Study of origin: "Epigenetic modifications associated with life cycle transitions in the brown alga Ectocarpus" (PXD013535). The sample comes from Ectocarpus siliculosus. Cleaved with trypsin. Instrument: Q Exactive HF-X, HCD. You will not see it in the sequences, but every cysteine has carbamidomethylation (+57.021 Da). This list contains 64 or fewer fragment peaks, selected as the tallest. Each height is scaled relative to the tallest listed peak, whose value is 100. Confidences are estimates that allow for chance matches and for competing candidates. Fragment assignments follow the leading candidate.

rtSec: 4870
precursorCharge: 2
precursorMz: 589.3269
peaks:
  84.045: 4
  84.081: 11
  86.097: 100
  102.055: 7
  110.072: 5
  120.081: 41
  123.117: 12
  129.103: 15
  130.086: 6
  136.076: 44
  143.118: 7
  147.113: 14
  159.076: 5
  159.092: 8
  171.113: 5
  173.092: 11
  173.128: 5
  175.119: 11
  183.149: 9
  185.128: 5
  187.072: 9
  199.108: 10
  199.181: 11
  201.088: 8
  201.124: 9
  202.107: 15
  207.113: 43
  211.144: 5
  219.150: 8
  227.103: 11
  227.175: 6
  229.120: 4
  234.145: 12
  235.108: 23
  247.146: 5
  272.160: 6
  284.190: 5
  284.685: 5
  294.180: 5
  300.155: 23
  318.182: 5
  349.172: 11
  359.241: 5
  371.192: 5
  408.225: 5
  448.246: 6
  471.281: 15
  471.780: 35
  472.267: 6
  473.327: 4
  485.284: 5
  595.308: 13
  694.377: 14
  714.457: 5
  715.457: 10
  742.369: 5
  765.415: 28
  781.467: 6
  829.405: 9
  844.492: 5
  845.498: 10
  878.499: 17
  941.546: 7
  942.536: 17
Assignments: 147.11 (y1 +K), 234.15 (y2 +S), 349.17 (y3 +D), 595.31 (y5 +FV), 694.38 (y6 +V), 765.42 (y7 +A), 878.50 (y8 +L), 187.07 (b2 +AD), 300.16 (b3 +I), 129.10 (y1-H2O), 130.09 (y1-NH3), 159.08 (a2), 272.16 (a3), 318.18 (int(AVF)), 84.08 (imm(K-NH3)), 86.10 (imm(L/I)), 120.08 (imm(F))
Peptide matches: {"ADILAVFVDSK": "almost certain, 99%"}
Modified residues: none
Precursor error: +0.2 ppm
Source protein: Catalase is an enzyme, present in all aerobic cells, that decomposes hydrogen peroxide to molecular (CAT, D7G7J0)
Protein positions: 68-78
Neutral mass: 1176.639 Da